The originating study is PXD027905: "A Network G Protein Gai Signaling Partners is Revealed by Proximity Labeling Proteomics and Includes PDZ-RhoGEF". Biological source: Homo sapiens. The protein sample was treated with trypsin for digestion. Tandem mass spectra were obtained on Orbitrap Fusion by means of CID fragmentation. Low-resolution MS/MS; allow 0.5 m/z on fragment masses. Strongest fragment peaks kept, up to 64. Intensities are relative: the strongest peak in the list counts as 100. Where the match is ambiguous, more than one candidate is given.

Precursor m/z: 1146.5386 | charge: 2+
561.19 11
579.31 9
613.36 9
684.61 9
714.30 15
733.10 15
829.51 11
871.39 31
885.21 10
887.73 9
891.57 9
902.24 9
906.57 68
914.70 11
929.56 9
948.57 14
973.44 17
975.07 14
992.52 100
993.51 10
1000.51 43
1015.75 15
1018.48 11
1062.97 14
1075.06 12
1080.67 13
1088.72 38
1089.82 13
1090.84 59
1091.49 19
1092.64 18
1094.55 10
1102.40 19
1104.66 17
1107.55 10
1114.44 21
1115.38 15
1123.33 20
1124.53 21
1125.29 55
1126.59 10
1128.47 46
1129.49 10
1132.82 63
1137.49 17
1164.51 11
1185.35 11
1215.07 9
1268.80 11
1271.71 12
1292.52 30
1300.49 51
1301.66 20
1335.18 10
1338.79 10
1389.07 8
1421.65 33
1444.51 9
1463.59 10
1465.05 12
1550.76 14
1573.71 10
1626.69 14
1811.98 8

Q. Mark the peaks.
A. y6 829.51, y7 992.52, y8 1107.55, y9 1164.51, y10 1292.52, y11 1421.65, y12 1550.76, b5 871.39, b6 1000.51, b7 1128.47, b8 1185.35, b9 1300.49, b10 1463.59, b11 1626.69, a4 714.30, b3-H2O or y4-H2O 561.19, y4 or b3 579.31, precursor-H2O++ 1137.49, y7 13C 993.51, b7 13C 1129.49, b9 13C 1301.66

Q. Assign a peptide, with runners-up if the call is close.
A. [TMT6plex]-TTFYEEQGDYYSQYIR
Match confidence: 0.99
Runners-up: none in contention